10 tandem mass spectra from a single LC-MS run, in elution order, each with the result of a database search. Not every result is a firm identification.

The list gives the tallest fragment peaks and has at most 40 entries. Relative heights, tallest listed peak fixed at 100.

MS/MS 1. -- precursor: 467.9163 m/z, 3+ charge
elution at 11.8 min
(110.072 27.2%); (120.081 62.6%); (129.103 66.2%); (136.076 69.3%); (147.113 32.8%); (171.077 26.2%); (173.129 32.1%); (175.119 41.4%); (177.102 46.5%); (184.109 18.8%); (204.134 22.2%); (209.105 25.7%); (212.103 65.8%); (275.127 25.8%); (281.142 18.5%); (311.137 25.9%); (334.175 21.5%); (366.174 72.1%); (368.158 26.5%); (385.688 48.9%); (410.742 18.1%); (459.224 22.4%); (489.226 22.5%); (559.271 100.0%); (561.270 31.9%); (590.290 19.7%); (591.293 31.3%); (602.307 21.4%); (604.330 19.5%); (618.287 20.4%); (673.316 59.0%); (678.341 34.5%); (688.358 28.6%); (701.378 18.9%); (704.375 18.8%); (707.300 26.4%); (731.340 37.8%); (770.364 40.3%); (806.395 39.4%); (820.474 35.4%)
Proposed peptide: not identified

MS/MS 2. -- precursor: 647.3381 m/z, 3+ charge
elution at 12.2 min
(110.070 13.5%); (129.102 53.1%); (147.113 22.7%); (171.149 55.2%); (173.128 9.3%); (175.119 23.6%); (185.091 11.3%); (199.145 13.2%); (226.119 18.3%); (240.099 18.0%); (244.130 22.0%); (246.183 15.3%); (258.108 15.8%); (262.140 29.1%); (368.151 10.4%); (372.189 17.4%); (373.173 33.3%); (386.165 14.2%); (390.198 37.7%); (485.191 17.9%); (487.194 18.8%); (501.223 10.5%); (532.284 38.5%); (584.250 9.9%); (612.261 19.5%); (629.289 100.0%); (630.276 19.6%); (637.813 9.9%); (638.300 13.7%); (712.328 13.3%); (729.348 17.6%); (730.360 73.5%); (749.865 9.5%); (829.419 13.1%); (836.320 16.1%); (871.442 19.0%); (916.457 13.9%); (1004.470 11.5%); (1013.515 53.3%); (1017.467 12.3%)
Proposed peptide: VVDKGGENKPSVPEEEVK
Match confidence: high, 90%
Molecular formula: C83H138N22O31 | Explained intensity: 40% | Taxon: Bos taurus
Fragment matches: 129.102: y1-H2O+, 147.113: y1+, 171.149: a2+, 199.145: b2+, 246.183: y2+, 372.189: internal-ENK, 485.191: internal-PEEE, 730.360: y6+, 749.865: y14++, 829.419: y7+, 871.442: y16++, 916.457: y8+, 1013.515: y9+

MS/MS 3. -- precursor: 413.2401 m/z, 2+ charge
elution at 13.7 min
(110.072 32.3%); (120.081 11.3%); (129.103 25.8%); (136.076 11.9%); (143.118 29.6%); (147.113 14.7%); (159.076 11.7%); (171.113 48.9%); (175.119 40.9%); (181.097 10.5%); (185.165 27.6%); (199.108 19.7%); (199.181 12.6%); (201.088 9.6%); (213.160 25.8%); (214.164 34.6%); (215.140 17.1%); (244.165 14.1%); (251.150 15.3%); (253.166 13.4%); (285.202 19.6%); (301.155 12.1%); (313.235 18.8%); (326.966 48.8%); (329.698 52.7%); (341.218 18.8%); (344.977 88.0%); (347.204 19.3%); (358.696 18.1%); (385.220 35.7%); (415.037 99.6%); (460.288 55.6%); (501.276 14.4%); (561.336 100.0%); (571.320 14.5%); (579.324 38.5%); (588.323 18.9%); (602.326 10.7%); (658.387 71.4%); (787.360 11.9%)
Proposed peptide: PARPQTR
Match confidence: very low, 15%
Could also be: KGKEAHR (very low, 15%)
The evidence is split between these peptides.
Fragment matches (first sequence): 175.119: y1+, 501.276: y4+

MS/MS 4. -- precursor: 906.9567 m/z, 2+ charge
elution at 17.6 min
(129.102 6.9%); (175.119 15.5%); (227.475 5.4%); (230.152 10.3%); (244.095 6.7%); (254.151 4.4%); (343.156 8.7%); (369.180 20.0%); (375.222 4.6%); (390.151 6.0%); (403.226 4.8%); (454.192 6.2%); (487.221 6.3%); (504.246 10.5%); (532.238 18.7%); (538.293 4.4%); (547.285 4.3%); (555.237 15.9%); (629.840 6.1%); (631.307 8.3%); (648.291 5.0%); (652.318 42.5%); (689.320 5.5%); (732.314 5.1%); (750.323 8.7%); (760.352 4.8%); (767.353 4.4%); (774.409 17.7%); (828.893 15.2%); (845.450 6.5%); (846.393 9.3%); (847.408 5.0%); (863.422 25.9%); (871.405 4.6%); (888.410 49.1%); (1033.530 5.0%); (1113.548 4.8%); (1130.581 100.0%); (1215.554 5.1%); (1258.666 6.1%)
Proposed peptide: (-17.03)-QVDQTKPSTAPASGSSLR
Match confidence: high, 90%
Molecular formula: C75H125N23O29 | Explained intensity: 36% | Taxon: Bos taurus
Fragment matches: 175.119: y1+, 454.192: b4+, 555.237: b5+, 629.840: y13++, 774.409: y8+, 845.450: y9+, 1033.530: y11+, 1113.548: y12-NH3+, 1130.581: y12+, 1258.666: y13+

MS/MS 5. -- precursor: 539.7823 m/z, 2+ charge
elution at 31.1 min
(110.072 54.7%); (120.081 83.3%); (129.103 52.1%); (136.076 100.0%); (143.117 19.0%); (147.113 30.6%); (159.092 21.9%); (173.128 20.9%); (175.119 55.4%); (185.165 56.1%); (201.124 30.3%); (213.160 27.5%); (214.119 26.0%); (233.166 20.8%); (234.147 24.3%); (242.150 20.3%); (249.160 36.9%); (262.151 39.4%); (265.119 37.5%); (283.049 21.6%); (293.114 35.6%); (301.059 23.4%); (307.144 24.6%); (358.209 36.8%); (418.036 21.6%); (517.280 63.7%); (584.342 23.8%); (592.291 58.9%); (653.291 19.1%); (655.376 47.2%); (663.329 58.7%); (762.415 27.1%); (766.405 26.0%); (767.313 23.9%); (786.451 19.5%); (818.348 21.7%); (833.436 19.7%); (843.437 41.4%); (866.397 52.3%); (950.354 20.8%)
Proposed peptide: YEVAVPLC(+57.02)K
Match confidence: moderate, 70%
Fragment matches: 129.103: y1-H2O+, 136.076: imm(Y), 147.113: y1+, 265.119: a2+, 293.114: b2+, 307.144: y2+, 517.280: y4+, 786.451: y7+
Likely interfering peptide: KADIGVAMGIAGSDVSK, 3+, precursor 540.29. Ions: 234.147: y2+, 584.342: b6+, 592.291: y6+, 655.376: b7+, 663.329: y7+, 833.436: y9+, 843.437: b9+

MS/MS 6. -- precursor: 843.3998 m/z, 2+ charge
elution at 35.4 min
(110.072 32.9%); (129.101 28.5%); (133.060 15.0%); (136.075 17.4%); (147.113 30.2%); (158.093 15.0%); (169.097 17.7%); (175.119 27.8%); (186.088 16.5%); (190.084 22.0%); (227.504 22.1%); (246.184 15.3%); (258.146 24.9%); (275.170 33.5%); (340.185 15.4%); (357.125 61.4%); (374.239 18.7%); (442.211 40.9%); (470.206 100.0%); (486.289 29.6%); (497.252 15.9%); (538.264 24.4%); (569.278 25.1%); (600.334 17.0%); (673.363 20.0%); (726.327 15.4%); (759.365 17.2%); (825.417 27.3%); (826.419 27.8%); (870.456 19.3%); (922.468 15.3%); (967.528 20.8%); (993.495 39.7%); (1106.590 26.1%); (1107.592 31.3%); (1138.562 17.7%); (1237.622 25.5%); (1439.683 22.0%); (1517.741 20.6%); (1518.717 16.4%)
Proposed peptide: none found

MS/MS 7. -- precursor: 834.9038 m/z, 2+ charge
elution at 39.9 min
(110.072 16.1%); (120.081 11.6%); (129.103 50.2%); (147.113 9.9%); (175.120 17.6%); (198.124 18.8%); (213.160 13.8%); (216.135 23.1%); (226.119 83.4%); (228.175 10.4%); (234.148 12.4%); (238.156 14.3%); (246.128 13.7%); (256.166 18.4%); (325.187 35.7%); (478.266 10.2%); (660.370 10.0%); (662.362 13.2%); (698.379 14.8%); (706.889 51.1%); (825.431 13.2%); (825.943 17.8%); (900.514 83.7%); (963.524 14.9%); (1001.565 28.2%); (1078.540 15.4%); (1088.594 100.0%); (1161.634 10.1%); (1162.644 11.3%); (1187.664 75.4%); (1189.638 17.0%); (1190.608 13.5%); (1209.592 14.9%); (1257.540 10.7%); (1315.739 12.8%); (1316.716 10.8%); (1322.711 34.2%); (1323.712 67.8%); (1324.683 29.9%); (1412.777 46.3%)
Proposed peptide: TDKDMDGFVSGLEVR
Match confidence: high, 85%
Molecular formula: C70H113N19O26S | Explained intensity: 8% | Taxon: Bos taurus
Fragment matches: 120.081: imm(F), 175.120: y1+, 660.370: y6+, 963.524: y9+, 1078.540: y10+, 1209.592: y11+

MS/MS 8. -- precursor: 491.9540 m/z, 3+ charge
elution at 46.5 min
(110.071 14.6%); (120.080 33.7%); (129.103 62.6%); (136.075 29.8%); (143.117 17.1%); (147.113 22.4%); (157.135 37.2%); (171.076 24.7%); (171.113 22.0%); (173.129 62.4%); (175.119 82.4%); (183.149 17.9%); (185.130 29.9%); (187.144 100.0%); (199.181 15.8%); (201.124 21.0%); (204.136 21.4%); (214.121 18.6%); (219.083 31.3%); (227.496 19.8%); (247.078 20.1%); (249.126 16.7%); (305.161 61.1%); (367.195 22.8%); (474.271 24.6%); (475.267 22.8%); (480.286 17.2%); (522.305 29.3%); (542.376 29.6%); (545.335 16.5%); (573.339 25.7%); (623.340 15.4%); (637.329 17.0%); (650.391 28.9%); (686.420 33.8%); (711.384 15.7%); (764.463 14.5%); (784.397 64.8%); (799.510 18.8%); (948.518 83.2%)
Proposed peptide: GNKNPSLLGILYGK
Match confidence: high, 90%
Molecular formula: C67H112N18O19 | Explained intensity: 21% | Taxon: Bos taurus
Fragment matches: 129.103: y1-H2O+, 136.075: imm(Y), 147.113: y1+, 204.136: y2+, 367.195: y3+, 480.286: y4+, 522.305: y10-NH3++, 545.335: b11-H2O++, 650.391: y6+, 711.384: b7+

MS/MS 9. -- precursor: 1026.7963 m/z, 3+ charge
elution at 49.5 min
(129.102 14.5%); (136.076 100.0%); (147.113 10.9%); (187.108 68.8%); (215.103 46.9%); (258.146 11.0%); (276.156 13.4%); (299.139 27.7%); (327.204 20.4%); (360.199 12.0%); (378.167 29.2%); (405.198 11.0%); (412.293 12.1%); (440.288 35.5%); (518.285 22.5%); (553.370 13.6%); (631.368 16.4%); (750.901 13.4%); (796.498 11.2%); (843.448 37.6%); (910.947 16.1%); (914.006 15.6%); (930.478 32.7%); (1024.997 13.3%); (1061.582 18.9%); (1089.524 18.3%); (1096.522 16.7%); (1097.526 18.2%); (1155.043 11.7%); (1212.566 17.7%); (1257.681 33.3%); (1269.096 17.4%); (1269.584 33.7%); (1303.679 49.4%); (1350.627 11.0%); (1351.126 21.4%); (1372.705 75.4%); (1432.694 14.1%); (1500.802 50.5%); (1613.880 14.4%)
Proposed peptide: unidentified

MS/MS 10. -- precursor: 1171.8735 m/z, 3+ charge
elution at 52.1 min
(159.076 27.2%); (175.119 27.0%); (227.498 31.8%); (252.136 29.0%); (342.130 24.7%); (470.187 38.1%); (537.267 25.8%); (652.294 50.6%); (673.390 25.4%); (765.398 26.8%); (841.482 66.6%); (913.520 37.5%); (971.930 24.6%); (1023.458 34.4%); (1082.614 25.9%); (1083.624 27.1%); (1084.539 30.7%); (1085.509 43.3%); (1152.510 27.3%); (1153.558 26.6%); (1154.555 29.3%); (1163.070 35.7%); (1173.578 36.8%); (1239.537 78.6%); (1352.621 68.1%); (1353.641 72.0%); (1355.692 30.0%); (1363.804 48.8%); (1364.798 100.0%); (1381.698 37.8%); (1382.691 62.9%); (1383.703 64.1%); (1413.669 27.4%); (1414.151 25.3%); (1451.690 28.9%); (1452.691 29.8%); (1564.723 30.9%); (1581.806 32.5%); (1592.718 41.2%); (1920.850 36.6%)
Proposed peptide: unassigned

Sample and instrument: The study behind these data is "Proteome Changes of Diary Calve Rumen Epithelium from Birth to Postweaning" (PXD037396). Source organism: Bos taurus. Conditions of this sample: strain: Holstein; material: rumen epithelium. Protein digestion was performed with trypsin. The mass spectrometer used was Q Exactive HF, with HCD as the fragmentation method.